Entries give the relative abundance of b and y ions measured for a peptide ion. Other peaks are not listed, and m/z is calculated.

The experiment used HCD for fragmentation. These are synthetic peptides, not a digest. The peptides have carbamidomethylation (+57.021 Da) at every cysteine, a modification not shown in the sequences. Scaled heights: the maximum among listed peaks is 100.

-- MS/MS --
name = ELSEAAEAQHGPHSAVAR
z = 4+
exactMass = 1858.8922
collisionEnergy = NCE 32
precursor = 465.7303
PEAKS
    175.1190 9 y1
    243.1339 3 b2
    345.2245 5 y3
    377.5320 5 y11^3
    397.7170 13 y8^2
    416.2616 5 y4
    420.5462 4 y12^3
    444.2252 16 y13^3
    466.2465 100 y9^2
    467.9042 14 y14^3
    503.2936 10 y5
    530.2758 4 y10^2
    565.7943 23 y11^2
    630.3156 19 y12^2
    640.3525 3 y6
    665.8342 20 y13^2
    701.3527 22 y14^2
    737.4053 12 y7
    794.4268 21 y8
    931.4857 5 y9

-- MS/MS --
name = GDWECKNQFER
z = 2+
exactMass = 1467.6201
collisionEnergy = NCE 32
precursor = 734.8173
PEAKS
    173.0557 4 b2
    175.1190 51 y1
    304.1616 13 y2
    359.1350 23 b3
    411.2169 4 y6^2
    451.2299 25 y3
    488.1776 19 b4
    491.2322 34 y7^2
    555.7535 15 y8^2
    579.2885 25 y4
    648.2083 6 b5
    648.7932 75 y9^2
    693.3315 85 y5
    706.3066 11 y10^2
    821.4265 53 y6
    981.4571 100 y7
    1018.4047 5 b8
    1110.4996 54 y8
    1294.5157 2 b10
    1296.5790 4 y9

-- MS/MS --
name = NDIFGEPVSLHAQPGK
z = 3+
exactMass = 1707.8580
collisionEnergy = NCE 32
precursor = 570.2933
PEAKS
    147.1128 6 y1
    204.1343 7 y2
    230.0771 74 b2
    301.1870 53 y3
    319.1745 1 y6^2
    343.1612 40 b3
    419.2325 7 y8^2
    429.2456 5 y4
    468.7667 5 y9^2
    500.2827 10 y5
    517.2931 100 y10^2
    581.8144 1 y11^2
    610.3251 18 y12^2
    637.3416 22 y6
    683.8593 26 y13^2
    740.4014 2 y14^2
    750.4257 9 y7
    837.4577 33 y8
    936.5261 9 y9
    1033.5789 48 y10
    1219.6429 8 y12

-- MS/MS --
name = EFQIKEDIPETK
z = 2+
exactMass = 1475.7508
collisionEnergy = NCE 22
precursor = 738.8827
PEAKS
    147.1128 10 y1
    248.1605 62 y2
    277.1183 5 b2
    377.2031 4 y3
    405.1768 40 b3
    474.2558 100 y4
    480.2558 1 y8^2
    518.2609 18 b4
    536.7979 2 y9^2
    587.3399 71 y5
    600.8271 29 y10^2
    615.3060 1 b10^2
    646.3559 4 b5
    665.8299 3 b11^2
    674.3614 36 y11^2
    702.3668 11 y6
    775.3985 8 b6
    831.4094 28 y7
    890.4254 49 b7
    959.5044 31 y8
    1003.5095 43 b8
    1072.5885 19 y9
    1100.5623 2 b9
    1200.6471 4 y10
    1229.6049 22 b10
    1330.6525 3 b11

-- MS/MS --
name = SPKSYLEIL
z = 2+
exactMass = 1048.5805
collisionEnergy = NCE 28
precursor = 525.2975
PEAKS
    132.1019 22 y1
    185.0921 2 b2
    245.1860 21 y2
    282.1448 1 b5^2
    313.1870 2 b3
    338.6869 2 b6^2
    374.2286 1 y3
    400.2191 2 b4
    403.2082 14 b7^2
    459.7502 1 b8^2
    481.7815 1 y8^2
    563.2824 5 b5
    676.3665 15 b6
    805.4091 100 b7
    865.5029 1 y7
    918.4931 19 b8

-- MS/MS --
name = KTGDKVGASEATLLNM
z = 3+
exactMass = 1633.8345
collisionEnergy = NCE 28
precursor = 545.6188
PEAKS
    150.0583 36 y1
    230.1499 2 b2
    264.1013 43 y2
    377.1853 3 y3
    402.1983 3 b4
    487.2511 2 b10^2
    522.7697 6 b11^2
    530.2933 3 b5
    573.2935 57 b12^2
    591.3171 1 y5
    629.3617 6 b6
    629.8355 100 b13^2
    686.3776 37 b14^2
    686.3832 37 b7
    743.3990 22 b15^2
    757.4203 4 b8
    844.4523 2 b9
    973.4949 2 b10
    1044.5320 3 b11
    1145.5797 4 b12
    1258.6637 3 b13

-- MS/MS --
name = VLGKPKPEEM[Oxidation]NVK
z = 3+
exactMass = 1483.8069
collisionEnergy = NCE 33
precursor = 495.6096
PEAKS
    147.1128 17 y1
    213.1598 21 b2
    246.1812 4 y2
    270.1812 2 b3
    360.2242 3 y3
    398.2762 1 b4
    431.7024 12 y7^2
    507.2596 3 y4
    544.2762 50 y9^2
    563.3022 2 b10^2
    608.3237 7 y10^2
    620.3237 10 b11^2
    623.4239 1 b6
    636.3021 3 y5
    636.8345 100 y11^2
    669.8579 1 b12^2
    693.3765 41 y12^2
    765.3447 2 y6
    862.3975 46 y7
    990.4924 3 y8
    1087.5452 18 y9
    1239.6401 1 b11

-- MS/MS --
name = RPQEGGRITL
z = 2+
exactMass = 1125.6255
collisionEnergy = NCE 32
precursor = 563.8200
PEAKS
    132.1019 17 y1
    233.1496 38 y2
    254.1611 13 b2
    391.2068 100 b7^2
    447.7488 19 b8^2
    485.7694 32 y9^2
    498.2727 41 b9^2
    511.2623 23 b4
    616.3777 35 y6
    625.3052 15 b6
    745.4203 14 y7
    970.5316 98 y9

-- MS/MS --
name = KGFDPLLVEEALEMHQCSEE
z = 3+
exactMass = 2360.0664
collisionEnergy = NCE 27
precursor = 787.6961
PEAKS
    148.0604 100 y1
    277.1030 22 y2
    364.1351 14 y3
    435.7578 19 b8^2
    448.2191 37 b4
    500.2791 21 b9^2
    564.8004 39 b10^2
    600.3190 40 b11^2
    656.8610 9 b12^2
    658.3559 33 b6
    721.3823 13 b13^2
    771.4399 59 b7
    789.2832 16 y6
    855.4320 11 b15^2
    870.5084 51 b8
    919.4613 41 b16^2
    920.3237 20 y7
    999.4766 70 b17^2
    1042.9927 44 b18^2
    1049.3662 32 y8
    1107.5139 60 b19^2
    1128.5935 25 b10
    1162.4503 17 y9
    1199.6306 38 b11

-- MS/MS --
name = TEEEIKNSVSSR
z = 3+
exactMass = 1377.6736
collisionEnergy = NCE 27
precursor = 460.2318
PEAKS
    175.1190 15 y1
    231.0975 29 b2
    349.1830 26 y3
    445.7563 16 y8^2
    535.2834 16 y5
    574.7990 100 y10^2
    639.3203 23 y11^2
    649.3264 21 y6
    777.4213 11 y7

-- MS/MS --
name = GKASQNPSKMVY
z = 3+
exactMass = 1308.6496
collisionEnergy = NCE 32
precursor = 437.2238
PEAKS
    182.0812 100 y1
    186.1237 30 b2
    257.1608 14 b3
    281.1496 7 y2
    342.1772 2 b7^2
    344.1928 14 b4
    362.6885 27 y6^2
    412.1901 2 y3
    472.2514 21 b5
    515.2609 6 b10^2
    540.2850 12 y4
    564.7952 2 b11^2
    586.2944 21 b6
    627.3171 14 y5
    724.3698 28 y6
    770.3792 10 b8
    898.4741 6 b9

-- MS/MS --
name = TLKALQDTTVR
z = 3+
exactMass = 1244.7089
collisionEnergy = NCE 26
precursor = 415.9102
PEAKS
    175.1190 70 y1
    215.1390 29 b2
    238.6450 5 y4^2
    264.1812 4 b5^2
    274.1874 15 y2
    328.2105 4 b6^2
    360.1878 4 y6^2
    375.2350 57 y3
    385.7240 5 b7^2
    414.2711 11 b4
    416.7298 47 y7^2
    452.2484 5 y8^2
    476.2827 59 y4
    516.2958 100 y9^2
    527.3552 16 b5
    572.8379 26 y10^2
    591.3097 86 y5
    719.3682 6 y6
    770.4407 8 b7
    832.4523 5 y7
    903.4894 7 y8

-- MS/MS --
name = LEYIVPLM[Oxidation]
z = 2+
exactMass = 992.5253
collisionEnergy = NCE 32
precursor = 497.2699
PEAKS
    166.0532 100 y1
    243.1339 33 b2
    279.1373 19 y2
    376.1901 67 y3
    406.1973 52 b3
    475.2585 16 y4